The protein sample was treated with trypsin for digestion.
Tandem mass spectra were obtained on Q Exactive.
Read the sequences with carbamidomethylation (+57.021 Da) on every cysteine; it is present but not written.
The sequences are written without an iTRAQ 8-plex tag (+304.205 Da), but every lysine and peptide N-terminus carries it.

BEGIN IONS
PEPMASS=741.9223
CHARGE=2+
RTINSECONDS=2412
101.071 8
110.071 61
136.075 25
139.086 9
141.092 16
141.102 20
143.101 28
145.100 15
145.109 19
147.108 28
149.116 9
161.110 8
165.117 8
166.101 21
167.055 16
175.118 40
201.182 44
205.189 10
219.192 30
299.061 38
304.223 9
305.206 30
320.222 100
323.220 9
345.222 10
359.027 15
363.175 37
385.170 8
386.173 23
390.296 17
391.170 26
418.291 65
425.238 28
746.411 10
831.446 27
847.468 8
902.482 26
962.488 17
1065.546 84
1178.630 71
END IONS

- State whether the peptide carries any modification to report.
  No, nothing to report.

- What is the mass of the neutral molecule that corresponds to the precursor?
  With 1.00728 as the proton mass, (m/z − 1.00728) × 2 = 1481.830 Da.

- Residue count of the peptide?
  Residue count: 11.

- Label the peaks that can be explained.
  175.118 is y1 +R; 345.222 is y3 +LG; 831.446 is y8; 902.482 is y9 +A; 1065.546 is y10 +Y; 418.291 is b1 +I; 390.296 is a1; 101.071 is imm Q; 136.075 is imm Y

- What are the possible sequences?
  IYAGQMAVLGR
Match confidence: 0.99

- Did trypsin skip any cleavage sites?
  No site was missed.